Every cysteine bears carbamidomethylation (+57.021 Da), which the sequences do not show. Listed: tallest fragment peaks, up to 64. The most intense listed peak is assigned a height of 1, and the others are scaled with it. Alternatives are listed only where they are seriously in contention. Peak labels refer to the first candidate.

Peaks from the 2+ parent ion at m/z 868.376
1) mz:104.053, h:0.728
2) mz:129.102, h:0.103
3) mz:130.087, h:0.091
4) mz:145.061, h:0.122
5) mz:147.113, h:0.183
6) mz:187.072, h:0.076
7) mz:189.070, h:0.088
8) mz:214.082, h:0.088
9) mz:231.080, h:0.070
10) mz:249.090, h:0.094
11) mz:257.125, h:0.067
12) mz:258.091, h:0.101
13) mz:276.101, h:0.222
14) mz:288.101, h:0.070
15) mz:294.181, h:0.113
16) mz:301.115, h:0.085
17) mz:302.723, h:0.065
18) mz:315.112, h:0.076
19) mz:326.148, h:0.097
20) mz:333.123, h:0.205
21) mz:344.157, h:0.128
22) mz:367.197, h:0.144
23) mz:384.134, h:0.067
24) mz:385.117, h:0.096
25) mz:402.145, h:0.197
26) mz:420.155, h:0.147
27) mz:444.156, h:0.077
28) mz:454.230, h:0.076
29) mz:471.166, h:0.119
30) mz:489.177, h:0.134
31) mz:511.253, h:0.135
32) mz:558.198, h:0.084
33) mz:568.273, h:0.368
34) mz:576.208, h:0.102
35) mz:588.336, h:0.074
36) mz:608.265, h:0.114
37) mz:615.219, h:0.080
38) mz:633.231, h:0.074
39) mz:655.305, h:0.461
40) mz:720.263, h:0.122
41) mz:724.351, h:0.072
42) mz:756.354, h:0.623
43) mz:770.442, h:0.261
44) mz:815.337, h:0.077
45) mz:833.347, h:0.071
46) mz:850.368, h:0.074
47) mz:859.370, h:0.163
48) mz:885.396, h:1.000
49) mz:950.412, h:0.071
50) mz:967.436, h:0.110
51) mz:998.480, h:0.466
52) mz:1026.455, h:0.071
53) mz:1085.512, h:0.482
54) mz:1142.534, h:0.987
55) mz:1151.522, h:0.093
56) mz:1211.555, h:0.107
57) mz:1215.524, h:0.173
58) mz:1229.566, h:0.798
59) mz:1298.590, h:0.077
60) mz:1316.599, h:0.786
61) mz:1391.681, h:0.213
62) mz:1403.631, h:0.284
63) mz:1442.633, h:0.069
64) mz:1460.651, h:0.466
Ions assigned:
* 885.396 = y9
* 1142.534 = y12
* 1229.566 = y13
* 1316.599 = y14
* 104.053 = M immonium
* 756.354 = y8
* 1085.512 = y11
* 998.480 = y10
* 1460.651 = y16
* 655.305 = y7
* 568.273 = y6
* 1403.631 = y15
* 276.101 = b3
* 333.123 = b4
* 402.145 = b5-H2O
* 147.113 = y1
* 859.370 = parent-H2O^2
* 420.155 = b5
* 367.197 = y3
* 511.253 = y5
* 489.177 = b6-H2O
* 145.061 = b2
* 720.263 = b9-H2O
* 1211.555 = y13-H2O
* 129.102 = y1-H2O
* 576.208 = b7-H2O
* 258.091 = b3-H2O
* 130.087 = y1-NH3
* 189.070 = internal GM
* 1298.590 = y14-H2O
* 454.230 = y4
* 315.112 = b4-H2O
* 633.231 = b8-H2O
* 833.347 = b10-H2O
* 1442.633 = y16-H2O
Interpretation: SGMGSSSGSIQ[Deamidated]TSGGSGYK, almost certain
Modified residues: deamidation on Q11
Molecular formula: C68H110N20O31S
Monoisotopic mass: 1734.7367 Da
Protein: Keratin, type II cytoskeletal 2 oral (KRT76, Q01546)
Location: 596-614
Protein's organism: Homo sapiens
Measured neutral mass: 1734.737 Da

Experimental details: Source species: Homo sapiens. The sample: material: saliva; clinical group: healthy; fraction: 4. Fragment ions were generated by HCD.